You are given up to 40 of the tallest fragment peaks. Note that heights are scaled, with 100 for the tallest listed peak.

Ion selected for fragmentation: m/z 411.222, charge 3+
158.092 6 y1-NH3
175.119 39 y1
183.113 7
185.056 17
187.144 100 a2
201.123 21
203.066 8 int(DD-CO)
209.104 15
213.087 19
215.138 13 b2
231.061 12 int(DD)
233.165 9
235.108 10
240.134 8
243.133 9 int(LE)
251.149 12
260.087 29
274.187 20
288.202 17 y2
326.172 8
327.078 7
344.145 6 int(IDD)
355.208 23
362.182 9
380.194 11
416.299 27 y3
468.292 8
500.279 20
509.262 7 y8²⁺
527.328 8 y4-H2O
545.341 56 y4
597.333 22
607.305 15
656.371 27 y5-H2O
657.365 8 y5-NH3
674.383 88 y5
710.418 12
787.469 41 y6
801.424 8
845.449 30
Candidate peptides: {"TIDDLEEKLR": "very high, 99%"}
Mods: none
Chemical formula: C52H90N14O20
Calculated monoisotopic mass: 1230.6456 Da
Share of listed intensity explained: 58%
Bonds covered: 7 of 9
Precursor neutral mass: 1230.644 Da

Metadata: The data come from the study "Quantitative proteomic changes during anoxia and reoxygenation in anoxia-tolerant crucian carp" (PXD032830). The sample: organism: Carassius carassius. The enzyme used for digestion was trypsin. Spectra from Q Exactive.